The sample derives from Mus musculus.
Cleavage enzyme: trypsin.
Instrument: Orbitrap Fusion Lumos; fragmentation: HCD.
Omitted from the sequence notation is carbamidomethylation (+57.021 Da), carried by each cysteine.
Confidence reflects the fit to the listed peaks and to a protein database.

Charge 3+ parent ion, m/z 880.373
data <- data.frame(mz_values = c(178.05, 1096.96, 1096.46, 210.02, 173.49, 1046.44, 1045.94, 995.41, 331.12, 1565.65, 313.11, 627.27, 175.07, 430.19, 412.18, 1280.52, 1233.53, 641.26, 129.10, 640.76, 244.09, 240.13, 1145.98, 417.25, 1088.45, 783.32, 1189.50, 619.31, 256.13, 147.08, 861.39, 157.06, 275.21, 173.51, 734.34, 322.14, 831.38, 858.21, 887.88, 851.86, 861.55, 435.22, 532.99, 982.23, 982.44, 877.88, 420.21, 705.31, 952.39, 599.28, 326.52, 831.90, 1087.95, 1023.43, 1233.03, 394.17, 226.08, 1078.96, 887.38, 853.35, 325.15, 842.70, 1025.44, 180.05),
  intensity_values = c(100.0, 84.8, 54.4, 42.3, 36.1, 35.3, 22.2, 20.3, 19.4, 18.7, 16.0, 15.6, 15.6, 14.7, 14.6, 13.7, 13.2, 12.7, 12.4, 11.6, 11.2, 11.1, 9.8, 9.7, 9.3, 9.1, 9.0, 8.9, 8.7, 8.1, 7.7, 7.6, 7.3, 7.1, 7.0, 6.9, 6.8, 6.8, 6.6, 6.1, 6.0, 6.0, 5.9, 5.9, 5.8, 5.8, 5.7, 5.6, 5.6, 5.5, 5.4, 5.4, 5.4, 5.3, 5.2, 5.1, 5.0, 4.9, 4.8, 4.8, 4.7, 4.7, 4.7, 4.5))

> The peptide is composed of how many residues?
25 residues long.

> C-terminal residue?
The residue is arginine (R).

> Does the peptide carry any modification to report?
No, none to report.

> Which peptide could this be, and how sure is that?
SSSSVTTSEAHPSTPCSSDDSDLER
Confidence: near certain

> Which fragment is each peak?
147.08 = a2; 157.06 = b2-H2O; 175.07 = b2; 244.09 = b3-H2O; 331.12 = b4-H2O; 417.25 = y3; 430.19 = b5-H2O; 619.31 = y5; 640.76 = y11 2+; 641.26 = y11 2+ iso1; 734.34 = y6; 783.32 = y14 2+; 851.86 = y15 2+; 887.38 = y16 2+; 887.88 = y16 2+ iso1; 995.41 = y18 2+; 1023.43 = y9; 1045.94 = y19 2+; 1046.44 = y19 2+ iso1; 1087.95 = y20-NH3 2+; 1088.45 = y20-NH3 2+ iso1; 1096.46 = y20 2+; 1096.96 = y20 2+ iso1; 1145.98 = y21 2+; 1189.50 = y22 2+; 1233.03 = y23 2+; 1233.53 = y23 2+ iso1; 1280.52 = y11; 1565.65 = y14

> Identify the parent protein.
Vasodilator-stimulated phosphoprotein (Vasp, P70460), residues 317 to 341.

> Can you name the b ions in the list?
b2.

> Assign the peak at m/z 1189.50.
At m/z 1189.50: y22 2+, corresponding to the last 22 residues (SVTTSEAHPSTPCSSDDSDLER), charge 2+.